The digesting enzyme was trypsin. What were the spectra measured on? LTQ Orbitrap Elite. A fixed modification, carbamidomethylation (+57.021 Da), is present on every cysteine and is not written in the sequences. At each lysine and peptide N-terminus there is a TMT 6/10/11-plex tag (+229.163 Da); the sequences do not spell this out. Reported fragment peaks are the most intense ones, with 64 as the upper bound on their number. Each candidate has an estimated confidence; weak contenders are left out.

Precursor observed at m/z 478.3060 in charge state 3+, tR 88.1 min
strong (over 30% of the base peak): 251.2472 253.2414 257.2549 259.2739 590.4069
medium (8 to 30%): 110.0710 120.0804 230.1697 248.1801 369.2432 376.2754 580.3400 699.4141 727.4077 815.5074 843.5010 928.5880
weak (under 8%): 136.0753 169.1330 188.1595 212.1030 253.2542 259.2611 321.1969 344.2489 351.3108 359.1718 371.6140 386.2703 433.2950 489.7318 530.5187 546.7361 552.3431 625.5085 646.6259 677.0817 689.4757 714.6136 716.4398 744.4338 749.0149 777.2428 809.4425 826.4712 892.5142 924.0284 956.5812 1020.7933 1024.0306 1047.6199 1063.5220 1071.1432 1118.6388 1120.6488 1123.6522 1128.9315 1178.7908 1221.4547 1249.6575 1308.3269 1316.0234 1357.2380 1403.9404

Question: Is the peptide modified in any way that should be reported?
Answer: Modifications to report: none.

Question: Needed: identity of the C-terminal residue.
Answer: K, that is, lysine.

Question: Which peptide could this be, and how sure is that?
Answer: RPNFVITK
Assignment confidence: almost certain, 98%

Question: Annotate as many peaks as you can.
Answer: 376.2754 [y1 +K], 590.4069 [y3 +IT], 689.4757 [y4 +V], 386.2703 [b1 +R], 744.4338 [b4 +PNF], 843.5010 [b5 +V], 956.5812 [b6 +I], 580.3400 [b3-NH3], 727.4077 [b4-NH3], 826.4712 [b5-NH3], 716.4398 [a4], 815.5074 [a5], 928.5880 [a6], 359.1718 [PNF internal], 120.0804 [immonium F], 230.1697 [intact tag]

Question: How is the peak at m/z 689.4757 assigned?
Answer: At m/z 689.4757 the ion is y4, which denotes the last 4 residues (VITK), charge 1+.

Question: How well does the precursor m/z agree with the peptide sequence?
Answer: With a calculated m/z of 478.3062, the error comes to -0.4 ppm.

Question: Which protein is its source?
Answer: Troponin T, fast skeletal muscle (MGAL_10B040486, A0A8B6H8S1), residues 134 to 141.